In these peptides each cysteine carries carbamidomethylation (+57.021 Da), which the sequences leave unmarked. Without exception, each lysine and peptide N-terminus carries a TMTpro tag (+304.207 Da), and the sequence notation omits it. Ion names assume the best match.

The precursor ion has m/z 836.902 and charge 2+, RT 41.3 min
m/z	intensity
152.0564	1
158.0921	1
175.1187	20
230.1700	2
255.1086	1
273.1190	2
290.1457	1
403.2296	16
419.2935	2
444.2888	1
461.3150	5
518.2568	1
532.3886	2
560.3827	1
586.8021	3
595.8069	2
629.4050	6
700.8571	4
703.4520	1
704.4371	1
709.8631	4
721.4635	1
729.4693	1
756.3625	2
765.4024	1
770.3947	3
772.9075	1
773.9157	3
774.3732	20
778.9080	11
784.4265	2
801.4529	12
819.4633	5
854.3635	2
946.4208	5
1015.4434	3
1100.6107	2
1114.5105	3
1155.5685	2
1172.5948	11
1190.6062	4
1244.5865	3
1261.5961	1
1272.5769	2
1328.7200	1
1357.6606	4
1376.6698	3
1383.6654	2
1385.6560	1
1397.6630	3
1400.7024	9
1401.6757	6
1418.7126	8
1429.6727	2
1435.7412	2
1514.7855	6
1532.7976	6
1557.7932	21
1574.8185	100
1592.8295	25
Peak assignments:
175.12: y1 +R
290.15: y2 +D
403.23: y3 +L
518.26: y4 +D
774.37: y7 +GAQ
946.42: y9 +GD
461.32: b1 +R
560.38: b2 +V
1383.67: b10
158.09: y1-NH3
273.12: y2-NH3
756.36: y7-H2O
1015.44: y10-H3PO4
1114.51: y11-H3PO4
629.41: b3-H3PO4
801.45: b5-H3PO4
1172.59: b9-H3PO4
586.80: b9-H3PO4^2
1400.70: b11-H3PO4
700.86: b11-H3PO4^2
532.39: a2
Sequences that fit:
  RVS[Phospho]GDGAQDLDR [almost certain, 99%]
Mods: phosphorylation on S3; Molecular formula: C58[13C]7H111N20[15N]2O27P; Monoisotopic mass: 1671.7902 Da; Share of listed intensity explained: 35%; Backbone bonds with an ion: 8 of 11; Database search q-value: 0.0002; Source protein: Insulin receptor substrate 2 (Irs2, P81122); Protein's organism: Mus musculus

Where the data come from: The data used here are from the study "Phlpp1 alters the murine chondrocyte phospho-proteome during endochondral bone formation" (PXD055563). The sample was prepared from Mus musculus. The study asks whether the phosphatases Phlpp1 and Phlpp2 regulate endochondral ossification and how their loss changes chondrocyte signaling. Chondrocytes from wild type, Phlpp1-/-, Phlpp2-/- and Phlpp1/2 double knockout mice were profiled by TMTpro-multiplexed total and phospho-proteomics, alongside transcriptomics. Sample conditions: material: chondrocytes; extract: phosphopeptide enriched (Fe-NTA); fraction: 04. Digestion: trypsin. The instrument in this experiment was Orbitrap Fusion Lumos.